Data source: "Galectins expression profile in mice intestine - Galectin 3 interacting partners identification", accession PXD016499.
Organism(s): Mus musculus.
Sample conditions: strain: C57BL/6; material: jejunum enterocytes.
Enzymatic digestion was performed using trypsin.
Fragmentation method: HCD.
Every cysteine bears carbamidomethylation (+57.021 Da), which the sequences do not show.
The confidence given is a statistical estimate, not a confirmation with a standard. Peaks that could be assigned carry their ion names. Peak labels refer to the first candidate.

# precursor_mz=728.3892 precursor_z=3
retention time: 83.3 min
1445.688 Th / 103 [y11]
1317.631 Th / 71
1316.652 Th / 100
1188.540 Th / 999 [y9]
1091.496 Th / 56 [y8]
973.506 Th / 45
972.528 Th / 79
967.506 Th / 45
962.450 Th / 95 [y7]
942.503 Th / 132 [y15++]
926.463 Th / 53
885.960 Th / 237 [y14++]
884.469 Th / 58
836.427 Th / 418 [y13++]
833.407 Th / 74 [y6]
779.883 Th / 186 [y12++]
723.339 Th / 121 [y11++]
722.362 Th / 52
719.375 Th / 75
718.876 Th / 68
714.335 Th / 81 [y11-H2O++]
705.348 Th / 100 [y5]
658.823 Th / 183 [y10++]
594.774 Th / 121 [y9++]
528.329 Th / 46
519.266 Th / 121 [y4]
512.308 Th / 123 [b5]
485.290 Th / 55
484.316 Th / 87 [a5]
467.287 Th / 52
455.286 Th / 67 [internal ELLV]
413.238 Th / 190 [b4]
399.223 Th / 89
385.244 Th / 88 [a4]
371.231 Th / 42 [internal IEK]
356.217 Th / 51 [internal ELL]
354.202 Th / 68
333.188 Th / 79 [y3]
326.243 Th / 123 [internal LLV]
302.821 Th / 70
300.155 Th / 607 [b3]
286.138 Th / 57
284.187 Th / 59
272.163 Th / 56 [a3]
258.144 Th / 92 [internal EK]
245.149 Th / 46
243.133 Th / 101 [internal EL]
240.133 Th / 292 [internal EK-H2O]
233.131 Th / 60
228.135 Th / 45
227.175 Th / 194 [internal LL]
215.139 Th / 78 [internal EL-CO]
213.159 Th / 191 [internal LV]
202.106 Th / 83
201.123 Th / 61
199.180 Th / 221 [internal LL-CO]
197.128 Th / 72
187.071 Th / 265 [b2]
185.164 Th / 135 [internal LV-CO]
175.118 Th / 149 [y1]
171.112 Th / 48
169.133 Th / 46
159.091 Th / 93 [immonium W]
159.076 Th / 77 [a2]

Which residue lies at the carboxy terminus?
It is arginine (R).

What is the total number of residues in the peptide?
Residue count: 18.

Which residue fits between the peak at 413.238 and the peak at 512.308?
The difference is 99.070, which corresponds to valine (V), residue mass 99.068.

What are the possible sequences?
1) GELLVIIEKPEEQWWSAR (0.99)